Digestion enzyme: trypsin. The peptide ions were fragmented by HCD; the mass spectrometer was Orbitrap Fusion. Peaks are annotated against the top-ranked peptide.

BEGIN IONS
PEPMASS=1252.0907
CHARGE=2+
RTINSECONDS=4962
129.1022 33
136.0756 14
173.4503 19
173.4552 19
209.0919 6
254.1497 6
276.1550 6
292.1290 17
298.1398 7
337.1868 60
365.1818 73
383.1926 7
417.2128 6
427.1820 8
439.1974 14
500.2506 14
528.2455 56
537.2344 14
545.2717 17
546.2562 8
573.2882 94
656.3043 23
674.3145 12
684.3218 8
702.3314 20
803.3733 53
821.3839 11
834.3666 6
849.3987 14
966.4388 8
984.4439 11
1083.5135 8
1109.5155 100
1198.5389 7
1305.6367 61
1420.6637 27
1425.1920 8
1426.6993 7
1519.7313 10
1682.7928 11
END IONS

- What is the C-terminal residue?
  K, lysine.

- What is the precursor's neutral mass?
  2502.167 Da, calculated as (m/z − 1.00728) × 2.

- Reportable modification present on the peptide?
  No reportable modification.

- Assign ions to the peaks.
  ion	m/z
y1-18	129.1022
Y immonium	136.0756
b2-18	209.0919
int(PGV)	254.1497
y2	276.1550
int(YQ)	292.1290
int(EPA)	298.1398
b4-18	365.1818
b4	383.1926
int(PGVY)	417.2128
int(EPAE)	427.1820
int(YQF)	439.1974
b5-18	528.2455
int(PYFE)	537.2344
int(PGVYQ)	545.2717
b5	546.2562
y5	573.2882
b6-18	656.3043
b6	674.3145
y6-18	684.3218
y6	702.3314
b7-18	803.3733
b7	821.3839
y7	849.3987
b8-18	966.4388
b8	984.4439
b9	1083.5135
y9	1109.5155
b10	1198.5389
y11	1305.6367
y12	1420.6637
y13	1519.7313
y14	1682.7928

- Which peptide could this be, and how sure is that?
  EPGVYQFYVDPVPYFEPAEEK (0.99)

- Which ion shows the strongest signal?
  The identity of the m/z 1109.5155 peak is y9: the last 9 residues (PYFEPAEEK), charge 1+.

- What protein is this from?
  Periplasmic component of nickel/cobalt ECF transporter, NikK (SMUL_1631, A0AA86AMC1, Sulfurospirillum multivorans), residues 93 to 113.

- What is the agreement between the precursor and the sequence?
  The theoretical m/z is 1252.0888, which gives an error of +1.5 ppm.

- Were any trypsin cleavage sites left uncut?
  No missed cleavages.